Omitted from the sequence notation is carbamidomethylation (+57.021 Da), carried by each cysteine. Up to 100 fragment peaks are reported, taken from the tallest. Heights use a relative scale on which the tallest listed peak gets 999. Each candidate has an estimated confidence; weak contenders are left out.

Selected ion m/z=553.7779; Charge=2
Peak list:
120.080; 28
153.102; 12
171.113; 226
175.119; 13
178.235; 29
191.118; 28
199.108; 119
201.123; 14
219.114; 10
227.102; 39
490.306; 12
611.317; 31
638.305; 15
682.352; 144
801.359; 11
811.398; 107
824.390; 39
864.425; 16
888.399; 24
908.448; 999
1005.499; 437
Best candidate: TPPEAATTYR [confident]
Mods: none
Theoretical neutral mass: 1105.5404 Da
Protein match: SHC-transforming protein 1 (LOC113496933, A0A7E5VUX3)
Organism: Trichoplusia ni
Neutral mass: 1105.541 Da
Ions assigned: 171.113 = a2, 175.119 = y1, 199.108 = b2, 227.102 = int PE, 611.317 = y5, 682.352 = y6, 811.398 = y7, 908.448 = y8, 1005.499 = y9

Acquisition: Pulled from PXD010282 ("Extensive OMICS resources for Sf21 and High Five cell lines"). Organisms in this study: Spodoptera frugiperda and Trichoplusia ni. Conditions of this sample: strain: High Five; material: cells; extract: tryptic peptides, high pH reversed-phase prefractionated; method: MaxQuant Andromeda peak list, HCD FTMS. Proteolysis: trypsin. These are deconvoluted peaks, so an ion of higher charge, the precursor included, can appear at its 1+ m/z.